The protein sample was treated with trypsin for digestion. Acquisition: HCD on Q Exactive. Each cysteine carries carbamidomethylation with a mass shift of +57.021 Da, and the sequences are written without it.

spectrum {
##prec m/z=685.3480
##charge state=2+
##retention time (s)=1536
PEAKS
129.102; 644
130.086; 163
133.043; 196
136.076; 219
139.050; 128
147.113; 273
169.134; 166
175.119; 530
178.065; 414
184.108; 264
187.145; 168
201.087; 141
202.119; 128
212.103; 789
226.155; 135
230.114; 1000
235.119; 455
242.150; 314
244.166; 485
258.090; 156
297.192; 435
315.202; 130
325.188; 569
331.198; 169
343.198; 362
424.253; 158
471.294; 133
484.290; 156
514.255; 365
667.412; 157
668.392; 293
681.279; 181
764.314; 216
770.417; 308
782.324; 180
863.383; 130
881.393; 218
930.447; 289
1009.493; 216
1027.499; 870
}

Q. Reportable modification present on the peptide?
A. None to report.

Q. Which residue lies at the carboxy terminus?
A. K, that is, lysine.

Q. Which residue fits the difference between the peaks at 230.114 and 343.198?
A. Subtraction gives 113.084, which matches the residue mass of leucine or isoleucine (L/I) (113.084).

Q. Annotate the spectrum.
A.
* 147.113 = y1
* 484.290 = y4
* 770.417 = y7
* 930.447 = y8
* 1027.499 = y9
* 514.255 = y9(2+)
* 230.114 = b3
* 343.198 = b4
* 129.102 = y1-18
* 130.086 = y1-17
* 1009.493 = y9-18
* 212.103 = b3-18
* 325.188 = b4-18
* 202.119 = a3
* 315.202 = a4
* 258.090 = internal PC
* 681.279 = internal PCGQTH
* 133.043 = imm. C(cam)

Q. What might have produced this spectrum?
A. AGTLPCGQTHTVK
Est. probability: 99%

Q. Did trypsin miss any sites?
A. No site was missed.

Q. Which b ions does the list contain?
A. b3 and b4.